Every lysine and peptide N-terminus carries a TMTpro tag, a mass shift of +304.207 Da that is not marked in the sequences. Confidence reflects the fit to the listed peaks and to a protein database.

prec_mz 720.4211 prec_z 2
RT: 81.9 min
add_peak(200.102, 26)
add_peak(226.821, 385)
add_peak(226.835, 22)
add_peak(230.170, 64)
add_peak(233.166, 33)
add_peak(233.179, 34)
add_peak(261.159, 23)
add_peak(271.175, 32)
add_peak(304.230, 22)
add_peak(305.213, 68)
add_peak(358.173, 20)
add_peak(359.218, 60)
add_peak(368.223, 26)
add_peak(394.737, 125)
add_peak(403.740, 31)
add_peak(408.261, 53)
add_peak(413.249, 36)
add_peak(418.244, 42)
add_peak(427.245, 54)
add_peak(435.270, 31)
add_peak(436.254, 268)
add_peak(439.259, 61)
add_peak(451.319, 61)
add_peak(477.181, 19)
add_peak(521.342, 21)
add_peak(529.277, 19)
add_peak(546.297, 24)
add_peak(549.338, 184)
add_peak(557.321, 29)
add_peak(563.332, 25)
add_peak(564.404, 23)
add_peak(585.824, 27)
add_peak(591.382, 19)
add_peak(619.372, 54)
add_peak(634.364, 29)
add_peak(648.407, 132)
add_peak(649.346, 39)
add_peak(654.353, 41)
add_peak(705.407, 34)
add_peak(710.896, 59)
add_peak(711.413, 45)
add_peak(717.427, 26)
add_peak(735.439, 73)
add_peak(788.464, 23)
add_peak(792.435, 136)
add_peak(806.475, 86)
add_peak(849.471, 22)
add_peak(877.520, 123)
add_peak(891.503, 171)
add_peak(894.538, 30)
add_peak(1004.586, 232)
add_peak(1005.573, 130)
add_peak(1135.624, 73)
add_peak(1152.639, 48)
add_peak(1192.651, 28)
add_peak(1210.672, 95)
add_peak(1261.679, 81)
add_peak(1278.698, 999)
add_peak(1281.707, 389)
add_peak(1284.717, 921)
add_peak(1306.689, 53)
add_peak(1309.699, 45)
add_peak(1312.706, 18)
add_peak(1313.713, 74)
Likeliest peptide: MIVSAAQFIR - 0.99
Calculated monoisotopic mass: 1438.8291 Da
Explained intensity: 33%
Neutral mass: 1438.828 Da
Residues whose order the peaks leave open: I9-R10
Ion assignments: b1 at 436.254, y9 at 1004.586, b2 at 549.338, y8 at 891.503, y7 at 792.435, b3 at 648.407, b7 at 1005.573, b6 at 877.520, b5 at 806.475, b4 at 735.439, tag ion at 305.213, a1 at 408.261, b8 at 1152.639, precursor-H2O^2+ at 711.413, y3-NH3 at 418.244, y6 at 705.407, y2-NH3 at 271.175, y3 at 435.270, y5 at 634.364, b4-H2O at 717.427, y4 at 563.332, y4-NH3 at 546.297, b5-H2O at 788.464, a2 at 521.342, internal SAAQ at 358.173

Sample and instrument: Origin (species): Bdellovibrio bacteriovorus HD100. Sample details: strain: HD100 and K-12 MG1655; material: cell pellet; genotype: wild type; medium: Ca/HEPES buffer. Digested with trypsin. Analysis was carried out on Orbitrap Fusion Lumos.